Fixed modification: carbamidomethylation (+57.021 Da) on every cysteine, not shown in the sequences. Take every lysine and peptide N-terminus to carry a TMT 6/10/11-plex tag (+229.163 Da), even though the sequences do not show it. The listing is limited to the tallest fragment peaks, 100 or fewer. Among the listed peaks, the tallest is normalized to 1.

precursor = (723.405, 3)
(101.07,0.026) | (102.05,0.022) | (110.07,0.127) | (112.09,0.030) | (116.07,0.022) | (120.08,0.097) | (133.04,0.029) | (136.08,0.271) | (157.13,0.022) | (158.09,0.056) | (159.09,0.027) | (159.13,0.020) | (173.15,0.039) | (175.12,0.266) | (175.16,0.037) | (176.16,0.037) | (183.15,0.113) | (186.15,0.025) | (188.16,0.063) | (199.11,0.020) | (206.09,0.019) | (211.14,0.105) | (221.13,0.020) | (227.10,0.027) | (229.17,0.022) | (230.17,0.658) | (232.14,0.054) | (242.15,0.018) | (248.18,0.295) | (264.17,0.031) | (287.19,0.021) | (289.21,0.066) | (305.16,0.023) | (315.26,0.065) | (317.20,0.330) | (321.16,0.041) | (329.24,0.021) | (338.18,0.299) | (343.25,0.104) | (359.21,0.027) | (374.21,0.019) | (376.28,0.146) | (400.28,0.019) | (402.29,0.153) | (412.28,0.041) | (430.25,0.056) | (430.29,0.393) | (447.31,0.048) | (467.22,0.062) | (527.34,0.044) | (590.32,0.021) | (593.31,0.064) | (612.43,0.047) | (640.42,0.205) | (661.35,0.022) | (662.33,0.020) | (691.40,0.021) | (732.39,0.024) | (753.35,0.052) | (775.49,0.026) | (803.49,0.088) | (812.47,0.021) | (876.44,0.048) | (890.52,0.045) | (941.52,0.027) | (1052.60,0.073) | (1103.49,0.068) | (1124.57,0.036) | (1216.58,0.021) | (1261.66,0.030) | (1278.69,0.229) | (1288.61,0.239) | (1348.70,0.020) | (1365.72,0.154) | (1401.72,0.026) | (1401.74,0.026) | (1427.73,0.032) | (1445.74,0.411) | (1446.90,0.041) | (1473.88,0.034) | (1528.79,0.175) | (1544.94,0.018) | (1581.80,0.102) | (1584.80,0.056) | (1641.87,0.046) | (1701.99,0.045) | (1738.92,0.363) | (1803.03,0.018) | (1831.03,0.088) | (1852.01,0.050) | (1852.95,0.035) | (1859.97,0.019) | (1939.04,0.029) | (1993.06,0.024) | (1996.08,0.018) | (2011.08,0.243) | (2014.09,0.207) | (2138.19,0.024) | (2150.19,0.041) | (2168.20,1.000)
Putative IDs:
- SLPIYSPEKVEEYR (confidence 99%)
Modified residues: only the fixed ones; Formula: C94[13C]8H160N20[15N]2O29; Intensity explained: 59%; Bond coverage: 11 of 13; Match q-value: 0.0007; Protein match: Unconventional myosin-Ib (MYO1B, O43795); Location: 60-73; Observed mass: 2167.193 Da
Labelled peaks:
| m/z | ion |
|---|---|
| 2168.20 | precursor |
| 230.17 | whole tag |
| 430.29 | b2 |
| 1738.92 | y12 |
| 317.20 | b1 |
| 338.18 | y2 |
| 136.08 | imm. Y |
| 175.12 | y1 |
| 1278.69 | y8 |
| 640.42 | b4 |
| 1528.79 | y10 |
| 1365.72 | y9 |
| 402.29 | a2 |
| 1831.03 | b12 |
| 803.49 | b5 |
| 1052.60 | y6 |
| 289.21 | a1 |
| 467.22 | y3 |
| 158.09 | y1-17 |
| 1852.01 | y13 |
| 612.43 | a4 |
| 1641.87 | y11 |
| 890.52 | b6 |
| 1701.99 | b11 |
| 527.34 | b3 |
| 412.28 | b2-18 |
| 321.16 | y2-17 |
| 1473.88 | b9 |
| 112.09 | imm. R-17 |
| 1261.66 | y8-17 |
| 941.52 | int PEKVEE |
| 775.49 | a5 |
| 102.05 | imm. E |
| 812.47 | int PEKVE |
| 1348.70 | y9-17 |
| 374.21 | int PIY |
| 1803.03 | a12 |

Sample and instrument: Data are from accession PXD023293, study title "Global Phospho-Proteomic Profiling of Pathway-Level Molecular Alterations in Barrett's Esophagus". Sample: Homo sapiens. The peptides result from digestion with trypsin. Recorded on Q Exactive HF-X. Note that fragments of known charge are reported as if singly charged.